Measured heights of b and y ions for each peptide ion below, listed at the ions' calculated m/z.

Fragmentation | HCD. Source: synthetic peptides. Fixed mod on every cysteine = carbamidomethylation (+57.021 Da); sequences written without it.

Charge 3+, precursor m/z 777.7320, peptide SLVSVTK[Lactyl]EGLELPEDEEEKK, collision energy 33
1845.896=0.015(y15)  1744.849=0.018(y14)  1544.733=0.167(y13)  1415.690=0.317(y12)  1358.669=0.070(y11)  1245.584=0.229(y10)  1215.647=0.008(b11)  1116.542=0.287(y9)
1066.036=0.052(y18²⁺)  1016.502=0.156(y17²⁺)  1003.458=1.000(y8)  972.986=0.036(y16²⁺)  923.452=0.140(y15²⁺)  906.405=0.056(y7)  872.928=0.080(y14²⁺)  777.362=0.131(y6)
772.870=0.022(y13²⁺)  708.349=0.018(y12²⁺)  662.336=0.111(y5)  623.296=0.007(y10²⁺)  587.340=0.022(b6)  558.775=0.028(y9²⁺)  533.293=0.061(y4)  502.233=0.169(y8²⁺)
404.250=0.044(y3)  387.224=0.067(b4)  300.192=0.119(b3)  275.208=0.066(y2)  201.123=0.694(b2)  147.113=0.041(y1)

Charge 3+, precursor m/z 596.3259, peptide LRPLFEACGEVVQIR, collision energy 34
1371.709=0.007(b12)  1307.641=0.013(y11)  1272.641=0.032(b11)  1173.572=0.252(b10)  1160.573=0.037(y10)  1044.530=0.137(b9)  1031.530=0.136(y9)  987.508=0.089(b8)
960.493=0.357(y8)  827.477=0.462(b7)  800.462=1.000(y7)  756.440=0.720(b6)  743.441=0.251(y6)  654.324=0.012(y11²⁺)  636.824=0.006(b11²⁺)  627.398=0.299(b5)
614.398=0.668(y5)  587.290=0.018(b10²⁺)  522.768=0.017(b9²⁺)  515.330=0.734(y4)  494.258=0.025(b8²⁺)  480.750=0.031(y8²⁺)  480.329=0.185(b4)  416.262=0.353(y3)
414.242=0.077(b7²⁺)  378.724=0.137(b6²⁺)  367.245=0.005(b3)  314.202=0.033(b5²⁺)  307.703=0.011(y5²⁺)  288.203=0.118(y2)  270.192=0.175(b2)  258.169=0.013(y4²⁺)
175.119=0.172(y1)

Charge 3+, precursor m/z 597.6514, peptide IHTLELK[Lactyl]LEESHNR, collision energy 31
1326.665=0.003(y10)  1084.538=0.102(y8)  1020.609=0.019(b8)  907.525=0.043(b7)  884.422=0.232(y7)  839.431=0.008(y13²⁺)  771.338=0.294(y6)  770.902=0.093(y12²⁺)
720.378=0.064(y11²⁺)  707.409=0.065(b6)  663.836=0.043(y10²⁺)  599.315=0.060(y9²⁺)  594.325=0.112(b5)  542.773=0.100(y8²⁺)  513.253=0.222(y4)  465.282=0.013(b4)
454.266=0.020(b7²⁺)  442.715=0.021(y7²⁺)  426.221=0.198(y3)  386.173=0.045(y6²⁺)  352.198=0.079(b3)  289.162=0.119(y2)  257.130=0.081(y4²⁺)  251.150=0.395(b2)
213.614=0.018(y3²⁺)  175.119=1.000(y1)

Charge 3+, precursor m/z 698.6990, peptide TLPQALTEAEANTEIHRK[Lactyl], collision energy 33
1583.802=0.075(y13)  1582.796=0.094(b15)  1125.579=0.478(b11)  1040.548=0.373(y8)  969.511=1.000(y7)  940.479=0.202(y16²⁺)  860.431=0.078(b16²⁺)  520.778=0.131(y8²⁺)
512.294=0.449(y3)  485.259=0.436(y7²⁺)  375.235=0.377(y2)  313.193=0.079(y4²⁺)  312.192=0.161(b3)  256.651=0.160(y3²⁺)  215.139=0.076(b2)  110.071=0.153(y1²⁺)

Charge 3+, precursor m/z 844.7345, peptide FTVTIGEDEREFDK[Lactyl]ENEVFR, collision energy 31
1384.638=0.007(y10)  1277.601=0.008(b11)  1193.064=0.181(y19²⁺)  1148.558=0.021(b10)  1142.540=0.393(y18²⁺)  1108.527=0.052(y8)  1093.006=0.687(y17²⁺)  1056.474=0.049(b17²⁺)
1042.482=0.554(y16²⁺)  993.500=0.225(y7)  992.457=0.021(b9)  985.940=1.000(y15²⁺)  957.429=0.201(y14²⁺)  892.908=0.141(y13²⁺)  863.415=0.067(b8)  835.394=0.490(y12²⁺)
770.352=0.004(b13²⁺)  664.341=0.050(y5)  562.324=0.005(b5)  550.298=0.018(y4)  449.239=0.092(b4)  421.256=0.078(y3)  322.187=0.017(y2)  249.123=0.354(b2)
175.119=0.381(y1)

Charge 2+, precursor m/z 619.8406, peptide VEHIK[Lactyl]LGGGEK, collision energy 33
1092.568=0.057(b10)  1010.563=0.213(y9)  963.526=0.041(b9)  906.504=0.030(b8)  873.504=0.496(y8)  849.483=0.016(b7)  792.461=0.057(b6)  760.420=0.614(y7)
679.377=0.116(b5)  570.306=0.111(y10²⁺)  560.304=0.258(y6)  505.785=1.000(y9²⁺)  479.261=0.090(b4)  447.220=0.235(y5)  437.256=0.012(y8²⁺)  390.198=0.070(y4)
366.177=0.497(b3)  333.177=0.034(y3)  276.155=0.028(y2)  229.118=0.058(b2)  147.113=0.187(y1)

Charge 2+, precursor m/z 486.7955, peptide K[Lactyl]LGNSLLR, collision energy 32
798.472=0.003(b7)  772.468=0.331(y7)  685.388=0.001(b6)  659.383=1.000(y6)  602.362=0.048(y5)  488.319=0.070(y4)  485.272=0.014(b4)  401.287=0.010(y3)
371.229=0.058(b3)  330.195=0.006(y6²⁺)  314.207=0.148(b2)  288.203=0.068(y2)  175.119=0.174(y1)

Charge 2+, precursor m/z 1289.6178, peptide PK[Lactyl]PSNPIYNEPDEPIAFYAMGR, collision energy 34
1772.795=0.128(y15)  1609.732=0.128(y14)  1366.646=0.411(y12)  1154.566=0.365(y10)  1025.524=0.364(y9)  815.387=0.120(y7)  744.350=0.102(y6)  597.281=0.070(y5)
596.304=0.141(b5)  434.218=0.208(y4)  298.176=1.000(b2)  232.140=0.057(y2)  175.119=0.267(y1)

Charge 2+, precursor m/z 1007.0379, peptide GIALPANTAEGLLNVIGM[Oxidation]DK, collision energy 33
1658.842=0.238(y16)  1561.789=0.047(y15)  1490.752=0.068(y14)  1376.709=0.092(y13)  1275.661=0.116(y12)  1204.624=0.128(y11)  1075.582=0.190(y10)  1018.560=0.037(y9)
905.476=0.121(y8)  886.467=0.030(y17²⁺)  829.925=0.075(y16²⁺)  792.392=0.152(y7)  678.349=0.062(y6)  637.367=0.021(b7)  579.281=0.171(y5)  523.324=0.017(b6)
466.197=0.258(y4)  409.175=0.029(y3)  355.234=0.051(b4)  262.140=0.027(y2)  242.150=1.000(b3)  171.113=0.463(b2)  147.113=0.086(y1)